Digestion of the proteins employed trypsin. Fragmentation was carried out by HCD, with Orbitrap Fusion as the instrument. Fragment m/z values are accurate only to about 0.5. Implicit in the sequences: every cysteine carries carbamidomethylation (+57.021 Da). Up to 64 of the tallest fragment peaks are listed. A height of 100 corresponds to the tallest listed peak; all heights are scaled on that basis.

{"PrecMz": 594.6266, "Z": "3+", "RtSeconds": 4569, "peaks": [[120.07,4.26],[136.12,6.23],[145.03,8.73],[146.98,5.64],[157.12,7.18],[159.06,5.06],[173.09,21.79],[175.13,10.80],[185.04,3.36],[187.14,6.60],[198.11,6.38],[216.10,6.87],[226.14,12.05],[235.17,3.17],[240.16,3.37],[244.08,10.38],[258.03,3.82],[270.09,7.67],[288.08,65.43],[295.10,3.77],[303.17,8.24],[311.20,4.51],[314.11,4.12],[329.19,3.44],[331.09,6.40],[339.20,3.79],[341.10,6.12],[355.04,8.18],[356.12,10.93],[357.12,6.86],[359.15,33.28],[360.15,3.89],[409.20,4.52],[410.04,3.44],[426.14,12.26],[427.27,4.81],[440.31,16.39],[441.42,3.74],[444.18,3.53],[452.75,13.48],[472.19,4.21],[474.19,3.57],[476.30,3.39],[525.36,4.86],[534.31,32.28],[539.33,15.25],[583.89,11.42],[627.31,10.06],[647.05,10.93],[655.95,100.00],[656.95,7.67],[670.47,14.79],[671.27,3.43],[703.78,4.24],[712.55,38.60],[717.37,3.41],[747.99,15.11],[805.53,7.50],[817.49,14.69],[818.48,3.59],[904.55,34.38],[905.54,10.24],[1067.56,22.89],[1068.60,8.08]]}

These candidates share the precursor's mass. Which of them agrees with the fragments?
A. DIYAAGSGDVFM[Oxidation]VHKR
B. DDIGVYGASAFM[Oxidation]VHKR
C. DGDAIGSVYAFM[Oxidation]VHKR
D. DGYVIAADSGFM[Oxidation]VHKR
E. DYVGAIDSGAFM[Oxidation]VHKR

(C)

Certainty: confident
Labelled peaks: 120.07 = imm(F) | 136.12 = imm(Y) | 145.03 = a2+ | 157.12 = y1-H2O+ | 173.09 = b2+ | 175.13 = y1+ | 288.08 = b3+ | 303.17 = y2+ | 341.10 = b4-H2O+ | 359.15 = b4+ | 360.15 = b4+ M+1 | 440.31 = y3+ | 441.42 = y3+ M+1 | 444.18 = a5+ | 452.75 = y7++ | 472.19 = b5+ | 534.31 = y8++ | 539.33 = y4+ | 583.89 = y9++ | 627.31 = y10++ | 647.05 = y11-H2O++ | 655.95 = y11++ | 712.55 = y12++ | 747.99 = y13++ | 805.53 = y14++ | 904.55 = y7+ | 905.54 = y7+ M+1 | 1067.56 = y8+ | 1068.60 = y8+ M+1